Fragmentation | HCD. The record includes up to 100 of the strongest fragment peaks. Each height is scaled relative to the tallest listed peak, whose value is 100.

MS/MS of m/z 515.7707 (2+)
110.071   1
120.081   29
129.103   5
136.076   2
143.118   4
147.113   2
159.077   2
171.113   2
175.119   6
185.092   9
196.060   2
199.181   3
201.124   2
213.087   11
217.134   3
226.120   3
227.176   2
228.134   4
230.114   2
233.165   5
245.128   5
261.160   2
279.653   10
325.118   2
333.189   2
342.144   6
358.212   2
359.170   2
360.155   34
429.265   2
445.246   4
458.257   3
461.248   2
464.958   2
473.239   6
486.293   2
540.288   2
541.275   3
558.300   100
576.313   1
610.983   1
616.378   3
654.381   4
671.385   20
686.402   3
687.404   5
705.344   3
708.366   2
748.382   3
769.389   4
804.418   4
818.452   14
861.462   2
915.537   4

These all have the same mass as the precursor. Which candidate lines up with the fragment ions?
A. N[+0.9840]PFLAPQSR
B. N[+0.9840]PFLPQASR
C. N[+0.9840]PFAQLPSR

The answer is B. Matched b and y ions stand at 10 for A, 12 for B and 7 for C.

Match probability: 99%
Fragment annotation:
  120.081 immonium F
  159.077 AS internal
  175.119 y1
  185.092 a2
  196.060 b2-NH3
  213.087 b2
  217.134 PF-CO internal
  226.120 PQ internal
  233.165 FL-CO internal
  245.128 PF internal
  261.160 FL internal
  279.653 y5(2+)
  333.189 y3
  342.144 b3-H2O
  358.212 PFL internal
  360.155 b3
  445.246 a4
  458.257 y8(2+)
  461.248 y4
  473.239 b4
  540.288 y5-H2O
  541.275 y5-NH3
  558.300 y5
  671.385 y6
  769.389 b7
  818.452 y7